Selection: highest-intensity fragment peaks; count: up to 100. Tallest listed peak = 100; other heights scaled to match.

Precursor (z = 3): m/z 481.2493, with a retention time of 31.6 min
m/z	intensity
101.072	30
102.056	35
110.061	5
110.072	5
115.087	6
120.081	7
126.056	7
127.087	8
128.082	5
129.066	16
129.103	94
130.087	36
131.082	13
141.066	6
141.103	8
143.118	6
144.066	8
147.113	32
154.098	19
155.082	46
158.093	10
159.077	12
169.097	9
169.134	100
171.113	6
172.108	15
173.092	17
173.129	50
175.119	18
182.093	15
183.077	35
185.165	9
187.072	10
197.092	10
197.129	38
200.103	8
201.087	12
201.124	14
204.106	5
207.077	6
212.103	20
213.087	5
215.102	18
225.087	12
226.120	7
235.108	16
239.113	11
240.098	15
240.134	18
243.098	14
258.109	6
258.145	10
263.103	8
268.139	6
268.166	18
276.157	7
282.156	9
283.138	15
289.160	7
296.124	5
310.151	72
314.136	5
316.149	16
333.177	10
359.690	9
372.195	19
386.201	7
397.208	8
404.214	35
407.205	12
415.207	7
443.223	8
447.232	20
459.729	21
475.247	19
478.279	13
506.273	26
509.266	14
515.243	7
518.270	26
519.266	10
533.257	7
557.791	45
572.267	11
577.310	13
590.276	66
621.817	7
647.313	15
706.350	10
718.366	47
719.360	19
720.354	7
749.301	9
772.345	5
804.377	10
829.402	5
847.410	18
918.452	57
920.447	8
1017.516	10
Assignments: 169.134 is internal PV-CO, 129.103 is y1-H2O+, 310.151 is b4-H2O+, 590.276 is y6+, 918.452 is y9+, 718.366 is y7+, 557.791 is y11++, 197.129 is internal PV, 130.087 is y1-NH3+, 102.056 is E immonium, 404.214 is y4+, 183.077 is b2-NH3+, 147.113 is y1+, 101.072 is a1+, 506.273 is b6-H2O+, 459.729 is y9++, 475.247 is prec-H2O+++, 268.166 is internal APV, 847.410 is y8+, 173.092 is internal AE-CO, 129.066 is internal AG, 316.149 is y3-NH3+, 172.108 is a2+, 182.093 is b2-H2O+, 240.098 is b3-NH3+, 509.266 is y10++, 577.310 is b7-H2O+, 159.077 is internal GE-CO, 201.087 is internal AE, 407.205 is b5-H2O+, 239.113 is b3-H2O+, 572.267 is y6-H2O+, 706.350 is b8-H2O+, 258.145 is y2-H2O+, 187.072 is internal GE, 333.177 is y3+, 1017.516 is y10+, 169.097 is internal AP, 359.690 is y7++, 397.208 is internal PVAE, 200.103 is b2+, 141.103 is internal AP-CO, 415.207 is y8-H2O++, 621.817 is y13++, 515.243 is y5-H2O+, 386.201 is y4-H2O+, 276.157 is y2+, 533.257 is y5+, 226.120 is internal GAP, 143.118 is internal VA-CO, 171.113 is internal VA, 258.109 is internal GEA, 829.402 is y8-H2O+
Candidates, best first:
* QAGAPVAEKGEAGEK (99%)
Modifications: none
Formula: C60H100N18O23
Calculated monoisotopic mass: 1440.7209 Da
Precursor error: +3.6 ppm
Matched intensity: 67%
Bonds covered: 12 of 14
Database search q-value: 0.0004
Protein's organism: Mycolicibacterium smegmatis
Precursor neutral mass: 1440.726 Da
Stretches of unproven order: Q1-A2, G3-A4

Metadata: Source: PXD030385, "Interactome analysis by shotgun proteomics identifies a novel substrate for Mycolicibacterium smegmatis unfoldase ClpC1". Species of origin: Mycolicibacterium smegmatis MC2 155. Conditions of this sample: strain: MC2155; treatment: anti-FLAG co-immunoprecipitation. The proteins were cleaved with trypsin. The instrument was Q Exactive.